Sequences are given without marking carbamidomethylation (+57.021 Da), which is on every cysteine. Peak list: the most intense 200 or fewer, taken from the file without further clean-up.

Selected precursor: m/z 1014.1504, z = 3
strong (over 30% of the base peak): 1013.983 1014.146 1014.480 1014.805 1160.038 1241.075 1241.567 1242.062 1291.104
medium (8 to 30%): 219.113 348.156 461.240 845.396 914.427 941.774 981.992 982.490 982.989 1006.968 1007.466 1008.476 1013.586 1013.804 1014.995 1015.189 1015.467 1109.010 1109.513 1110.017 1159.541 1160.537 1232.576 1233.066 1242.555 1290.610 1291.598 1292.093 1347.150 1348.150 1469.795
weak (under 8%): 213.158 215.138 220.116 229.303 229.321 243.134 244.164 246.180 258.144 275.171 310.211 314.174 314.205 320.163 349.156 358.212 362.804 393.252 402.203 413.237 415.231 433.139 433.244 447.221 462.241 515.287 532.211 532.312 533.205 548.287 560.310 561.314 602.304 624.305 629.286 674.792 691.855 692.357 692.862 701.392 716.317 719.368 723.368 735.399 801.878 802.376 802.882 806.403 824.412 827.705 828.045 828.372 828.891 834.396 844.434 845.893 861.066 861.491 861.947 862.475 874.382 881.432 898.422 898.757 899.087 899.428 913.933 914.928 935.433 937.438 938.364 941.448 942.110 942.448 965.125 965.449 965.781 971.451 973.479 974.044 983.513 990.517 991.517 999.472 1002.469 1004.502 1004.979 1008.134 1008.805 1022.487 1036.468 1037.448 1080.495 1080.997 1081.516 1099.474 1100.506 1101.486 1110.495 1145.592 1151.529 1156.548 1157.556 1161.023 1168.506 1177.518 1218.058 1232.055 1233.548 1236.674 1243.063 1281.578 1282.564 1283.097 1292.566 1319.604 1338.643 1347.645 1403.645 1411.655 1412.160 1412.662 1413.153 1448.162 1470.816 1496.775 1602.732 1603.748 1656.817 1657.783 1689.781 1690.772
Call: FAELVYTGFWHSPECEFVRHCIQK [very strong]
Modifications: only the fixed ones
Molecular formula: C140H198N36O37S2
Theoretical neutral mass: 3039.4160 Da
Precursor error: +4.4 ppm
Share of listed intensity explained: 63%
From protein: Argininosuccinate synthase (Ass1, P16460)
Protein positions: 317-340
Neutral mass: 3039.429 Da
Residues the ladder does not order: P13-V18, R19-H20, C21-I22, Q23-K24
Matched peaks:
213.158 int. LV
215.138 int. EL-CO
219.113 b2
220.116 b2+i
243.134 int. EL
258.144 y2-NH3
275.171 y2
320.163 a3
348.156 b3
349.156 b3+i
413.237 int. AELV
433.244 a4
461.240 b4
462.241 b4+i
532.312 a5
548.287 y4
560.310 b5
561.314 b5+i
723.368 b6
801.878 y12(2+)
802.376 y12(2+)+i
802.882 y12(2+)+2i
806.403 b7-H2O
824.412 b7
845.396 y13(2+)
845.893 y13(2+)+i
881.432 b8
913.933 y14(2+)
914.427 y14(2+)+i
914.928 y14(2+)+2i
941.448 y22(3+)
965.125 y23(3+)
1006.968 y15(2+)
1007.466 y15(2+)+i
1008.134 parent-H2O(3+)
1008.476 parent-H2O(3+)+i
1008.805 parent-H2O(3+)+2i
1014.146 parent(3+)
1014.480 parent(3+)+i
1080.495 y16(2+)
1080.997 y16(2+)+i
1100.506 b18(2+)
1109.010 y17(2+)
1109.513 y17(2+)+i
1110.017 y17(2+)+2i
1159.541 y18(2+)
1160.038 y18(2+)+i
1160.537 y18(2+)+2i
1232.055 y19-H2O(2+)
1232.576 y19-NH3(2+)
1241.075 y19(2+)
1241.567 y19(2+)+i
1242.062 y19(2+)+2i
1242.555 y19(2+)+3i
1281.578 y20-H2O(2+)
1290.610 y20(2+)
1291.104 y20(2+)+i
1291.598 y20(2+)+2i
1292.093 y20(2+)+3i
1338.643 y21-NH3(2+)
1347.150 y21(2+)
1347.645 y21(2+)+i
1348.150 y21(2+)+2i
1411.655 y22(2+)
1412.160 y22(2+)+i
1412.662 y22(2+)+2i
1413.153 y22(2+)+3i
1602.732 y12
1603.748 y12+i
1689.781 y13
1690.772 y13+i

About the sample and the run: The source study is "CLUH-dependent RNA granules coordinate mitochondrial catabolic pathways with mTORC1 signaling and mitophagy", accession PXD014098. In terms of species, the sample is from Mus musculus. Conditions of this sample: material: primary hepatocytes; genotype: liver-specific Cluh knockout. Protease: trypsin. Fragmentation was carried out by HCD, with Q Exactive as the instrument.